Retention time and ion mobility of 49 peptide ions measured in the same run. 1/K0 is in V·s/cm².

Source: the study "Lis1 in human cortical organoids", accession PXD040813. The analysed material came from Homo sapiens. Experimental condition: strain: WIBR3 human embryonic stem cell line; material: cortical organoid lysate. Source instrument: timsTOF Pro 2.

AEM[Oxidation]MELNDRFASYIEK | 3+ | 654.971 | 51.9 min | 0.835
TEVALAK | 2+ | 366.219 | 10.8 min | 0.722
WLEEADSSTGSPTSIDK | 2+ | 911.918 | 42.2 min | 1.053
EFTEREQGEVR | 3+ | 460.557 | 11.2 min | 0.745
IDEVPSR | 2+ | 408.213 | 11.9 min | 0.731
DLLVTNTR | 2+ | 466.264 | 27.8 min | 0.795
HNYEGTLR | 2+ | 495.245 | 7.5 min | 0.811
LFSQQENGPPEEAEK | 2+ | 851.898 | 26.8 min | 1.003
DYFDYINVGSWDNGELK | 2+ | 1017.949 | 79.2 min | 1.116
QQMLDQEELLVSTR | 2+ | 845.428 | 53.5 min | 1.022
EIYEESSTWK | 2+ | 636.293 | 31.1 min | 0.893
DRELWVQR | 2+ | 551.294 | 24.4 min | 0.833
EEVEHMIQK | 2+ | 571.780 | 14.9 min | 0.849
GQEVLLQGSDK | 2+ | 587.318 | 21.6 min | 0.872
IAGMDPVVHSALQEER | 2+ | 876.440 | 44.0 min | 1.061
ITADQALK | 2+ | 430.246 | 15.9 min | 0.738
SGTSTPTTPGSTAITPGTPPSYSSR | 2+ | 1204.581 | 39.9 min | 1.183
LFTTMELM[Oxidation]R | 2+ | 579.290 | 46.3 min | 0.857
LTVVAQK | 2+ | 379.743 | 11.6 min | 0.697
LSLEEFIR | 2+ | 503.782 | 62.4 min | 0.819
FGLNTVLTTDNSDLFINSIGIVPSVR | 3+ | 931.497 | 100.3 min | 1.092
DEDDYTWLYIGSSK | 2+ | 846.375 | 66.3 min | 1.021
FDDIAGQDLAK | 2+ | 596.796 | 36.7 min | 0.885
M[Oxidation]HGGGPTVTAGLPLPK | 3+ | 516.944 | 41.9 min | 0.742
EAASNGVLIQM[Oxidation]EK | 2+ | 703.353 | 23.5 min | 0.930
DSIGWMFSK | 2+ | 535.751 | 58.7 min | 0.819
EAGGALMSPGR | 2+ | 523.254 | 18.8 min | 0.815
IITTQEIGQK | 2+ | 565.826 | 43.6 min | 0.852
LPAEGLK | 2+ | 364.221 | 15.7 min | 0.688
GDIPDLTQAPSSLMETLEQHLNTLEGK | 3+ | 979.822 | 100.9 min | 0.995
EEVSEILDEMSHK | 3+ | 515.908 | 53.1 min | 0.776
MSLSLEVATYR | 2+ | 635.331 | 54.4 min | 0.912
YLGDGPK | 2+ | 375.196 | 6.3 min | 0.750
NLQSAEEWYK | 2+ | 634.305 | 37.4 min | 0.894
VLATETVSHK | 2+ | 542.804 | 17.4 min | 0.837
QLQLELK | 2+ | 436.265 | 36.1 min | 0.790
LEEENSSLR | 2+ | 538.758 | 12.0 min | 0.827
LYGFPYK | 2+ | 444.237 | 43.0 min | 0.767
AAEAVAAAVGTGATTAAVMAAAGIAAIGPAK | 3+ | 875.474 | 95.6 min | 1.135
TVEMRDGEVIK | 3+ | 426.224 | 19.2 min | 0.761
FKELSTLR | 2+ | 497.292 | 21.6 min | 0.837
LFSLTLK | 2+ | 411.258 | 52.4 min | 0.746
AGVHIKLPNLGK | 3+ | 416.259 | 39.1 min | 0.735
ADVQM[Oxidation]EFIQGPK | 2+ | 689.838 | 36.5 min | 0.959
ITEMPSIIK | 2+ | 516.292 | 43.9 min | 0.815
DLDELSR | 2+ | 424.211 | 23.7 min | 0.750
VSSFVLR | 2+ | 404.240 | 36.5 min | 0.733
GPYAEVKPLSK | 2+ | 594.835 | 19.7 min | 0.891
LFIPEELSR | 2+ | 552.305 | 53.7 min | 0.834